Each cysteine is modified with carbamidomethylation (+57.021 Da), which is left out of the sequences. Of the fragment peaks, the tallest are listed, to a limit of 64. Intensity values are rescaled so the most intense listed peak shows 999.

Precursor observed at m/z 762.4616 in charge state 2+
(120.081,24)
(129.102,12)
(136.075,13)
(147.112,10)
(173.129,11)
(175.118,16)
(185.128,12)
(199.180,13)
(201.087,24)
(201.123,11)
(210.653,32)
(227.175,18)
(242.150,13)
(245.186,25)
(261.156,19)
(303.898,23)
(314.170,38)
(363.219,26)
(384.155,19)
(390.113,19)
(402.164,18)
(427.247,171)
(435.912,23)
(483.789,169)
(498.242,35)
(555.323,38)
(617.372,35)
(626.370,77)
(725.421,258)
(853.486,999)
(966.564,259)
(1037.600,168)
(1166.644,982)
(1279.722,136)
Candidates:
  KGAALNAVQIAELLL, 99%
Monoisotopic mass: 1522.9083 Da | Precursor mass error: +0.2 ppm | Explained intensity: 91% | Backbone bonds with an ion: 8 of 14 | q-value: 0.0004 | Measured neutral mass: 1522.909 Da | Order not fixed by the main ion series: K1-N6
Ions assigned:
245.186 → y2
555.323 → b6
626.370 → b7
725.421 → b8
363.219 → b8^2
853.486 → b9
427.247 → b9^2
966.564 → b10
483.789 → b10^2
1037.600 → b11
1166.644 → b12
1279.722 → b13
227.175 → y2-H2O
185.128 → internal AL
201.087 → internal AE
242.150 → internal QI
314.170 → internal IAE

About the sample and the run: The biological source of the sample is Polytomella sp. SAG 198.80. Sample conditions: strain: SAG 198.80; material: cells; medium: HAP medium with acetate (1 gC/L); time: exponential growth phase. The peptides result from digestion with trypsin. Note that the instrument was Q Exactive HF.